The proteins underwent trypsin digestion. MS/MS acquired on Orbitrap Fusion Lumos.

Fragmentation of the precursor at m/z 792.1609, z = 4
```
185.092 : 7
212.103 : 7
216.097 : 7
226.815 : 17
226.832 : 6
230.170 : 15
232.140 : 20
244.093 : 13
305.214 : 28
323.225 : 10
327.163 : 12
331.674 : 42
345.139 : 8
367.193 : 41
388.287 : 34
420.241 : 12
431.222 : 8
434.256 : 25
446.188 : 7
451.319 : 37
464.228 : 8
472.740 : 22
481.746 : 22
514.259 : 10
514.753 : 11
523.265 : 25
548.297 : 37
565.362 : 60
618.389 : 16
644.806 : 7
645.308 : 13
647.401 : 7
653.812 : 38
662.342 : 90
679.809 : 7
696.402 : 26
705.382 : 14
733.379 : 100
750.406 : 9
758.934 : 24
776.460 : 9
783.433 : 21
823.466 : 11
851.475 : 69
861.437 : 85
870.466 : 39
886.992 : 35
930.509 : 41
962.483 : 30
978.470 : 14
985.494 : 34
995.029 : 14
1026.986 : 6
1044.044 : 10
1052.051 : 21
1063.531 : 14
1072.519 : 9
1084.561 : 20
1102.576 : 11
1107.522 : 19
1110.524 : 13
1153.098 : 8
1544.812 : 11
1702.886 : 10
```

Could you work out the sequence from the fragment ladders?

The neutral mass calculated from the precursor m/z 792.1609 and charge 4+ is 3164.614 Da.

The y series goes from the C-terminus, and its starting value is water plus a proton (19.018):
y1 451.319: +432.301 = K(+304.21)
y2 565.362: +114.043 = N
y3 696.402: +131.040 = M
y4 783.433: +87.031 = S
y5 870.466: +87.033 = S
y6 985.494: +115.028 = D
y7 1084.561: +99.067 = V
Last y ion to MH+: 2081.06 = an open gap

b ladder (N-terminus first), start = proton (1.007):
b1 434.256: +433.249 = E with the terminal +304.21
b2 548.297: +114.041 = N
b3 662.342: +114.045 = N
b4 733.379: +71.037 = A
b5 861.437: +128.058 = Q
b6 962.483: +101.046 = T
b7 1063.531: +101.048 = T

The complement of y 1084.561 lies 1018.54 from b 1063.531: an open gap

Partial sequence: [TMTpro]-ENNAQTT{1018.54}VDSSMNK[TMTpro].

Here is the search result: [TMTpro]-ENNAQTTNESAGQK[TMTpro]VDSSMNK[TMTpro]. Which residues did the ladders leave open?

- NESAGQK[TMTpro]: calculated 1018.537, observed 1018.54
Peptide mass: 3164.619 Da (calculated).

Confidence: 99%
What each peak is: int. TN = 216.097, int. NE = 244.093, whole tag = 305.214, int. TNE = 345.139, b1+ = 434.256, int. TTNE = 446.188, y1+ = 451.319, b2+ = 548.297, y2+ = 565.362, int. GQK[TMTpro] = 618.389, int. K[TMTpro]VD = 647.401, b3+ = 662.342, y3+ = 696.402, a4+ = 705.382, b4+ = 733.379, y8++ = 758.934, y4+ = 783.433, y10++ = 851.475, b5+ = 861.437, y5+ = 870.466, y11++ = 886.992, y12++ = 930.509, b6+ = 962.483, y6+ = 985.494, y13++ = 995.029, y14++ = 1052.051, b7+ = 1063.531, y7+ = 1084.561, y15++ = 1102.576, y16++ = 1153.098